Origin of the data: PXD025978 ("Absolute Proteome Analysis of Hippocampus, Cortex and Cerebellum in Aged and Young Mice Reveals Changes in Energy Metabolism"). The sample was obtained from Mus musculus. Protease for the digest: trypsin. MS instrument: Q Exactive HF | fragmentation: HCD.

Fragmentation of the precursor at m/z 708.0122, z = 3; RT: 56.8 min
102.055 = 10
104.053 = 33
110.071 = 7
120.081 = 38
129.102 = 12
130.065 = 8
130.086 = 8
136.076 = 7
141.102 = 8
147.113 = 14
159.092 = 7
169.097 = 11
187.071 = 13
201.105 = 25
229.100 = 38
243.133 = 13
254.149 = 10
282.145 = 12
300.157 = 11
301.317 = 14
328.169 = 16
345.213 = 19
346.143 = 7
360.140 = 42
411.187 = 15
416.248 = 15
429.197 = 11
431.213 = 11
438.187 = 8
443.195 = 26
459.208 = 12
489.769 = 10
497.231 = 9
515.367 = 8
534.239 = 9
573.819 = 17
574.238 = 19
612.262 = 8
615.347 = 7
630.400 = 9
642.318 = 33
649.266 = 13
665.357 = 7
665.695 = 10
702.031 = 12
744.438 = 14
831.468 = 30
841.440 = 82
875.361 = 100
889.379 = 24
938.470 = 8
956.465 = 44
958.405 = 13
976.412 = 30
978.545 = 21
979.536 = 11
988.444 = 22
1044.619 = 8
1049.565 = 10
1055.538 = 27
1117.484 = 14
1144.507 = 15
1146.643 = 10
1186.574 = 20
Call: ETRNSWDSPAFSNDVIRK 99%
Mods: none; Theoretical neutral mass: 2121.0239 Da; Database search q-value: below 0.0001
Fragment ions: {"imm F": 120.081, "y_7": 831.468, "b_8": 976.412, "b_7": 889.379, "y_8": 978.545, "y_10²⁺": 573.819, "b_10": 1144.507, "y_6": 744.438, "y_1": 147.113, "b_8-H2O": 958.405, "y_1-H2O": 129.102, "y_9": 1049.565, "y_10": 1146.643, "a_1": 102.055, "y_8²⁺": 489.769, "y_5": 630.400, "y_4": 515.367, "y_1-NH3": 130.086, "imm W": 159.092}
Looks chimeric with: MPMVDPEAQAPTK (2+), giving b_2 229.100, y_3 345.213, b_3 360.140, y_4 416.248, b_4 459.208, b_5 574.238, y_6 615.347, y_8 841.440, y_9 956.465, y_10 1055.538, y_11 1186.574